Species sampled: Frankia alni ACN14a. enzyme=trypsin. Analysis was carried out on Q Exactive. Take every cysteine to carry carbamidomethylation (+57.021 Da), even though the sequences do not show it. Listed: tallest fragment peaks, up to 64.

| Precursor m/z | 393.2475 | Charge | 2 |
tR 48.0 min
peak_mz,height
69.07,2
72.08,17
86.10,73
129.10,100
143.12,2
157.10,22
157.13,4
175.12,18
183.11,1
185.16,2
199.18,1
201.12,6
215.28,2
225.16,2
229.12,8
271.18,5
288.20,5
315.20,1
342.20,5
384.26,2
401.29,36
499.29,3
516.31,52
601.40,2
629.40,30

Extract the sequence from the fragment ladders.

The precursor, m/z 393.2475 with charge state 2+, has neutral mass 784.480 Da.

The y-ion series, read from the C-terminus, with a start of 19.018 (water plus a proton):
y1 175.12: +156.10 = R
y2 288.20: +113.08 = L/I
y3 401.29: +113.09 = L/I
y4 516.31: +115.02 = D
y5 629.40: +113.09 = L/I
End of the y ladder to MH+: 156.09 = a gap that may be R, or G + V (this step gives no order)

These singly charged ions give only part of the sequence: [156.09 Da]LDLLR. I and L are not distinguished.

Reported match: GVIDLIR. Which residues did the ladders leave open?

Gap 156.09 -> GV (156.090)
Total: 784.481 Da calculated, 784.480 Da from the precursor.

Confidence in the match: almost certain, 99%
Peak labels:
- 72.08: imm(V)
- 86.10: imm(L/I)
- 129.10: a2
- 157.10: b2
- 175.12: y1
- 201.12: ID-CO internal
- 229.12: ID internal
- 271.18: y2-NH3
- 288.20: y2
- 315.20: y5 2+
- 342.20: IDL internal
- 384.26: y3-NH3
- 401.29: y3
- 499.29: y4-NH3
- 516.31: y4
- 629.40: y5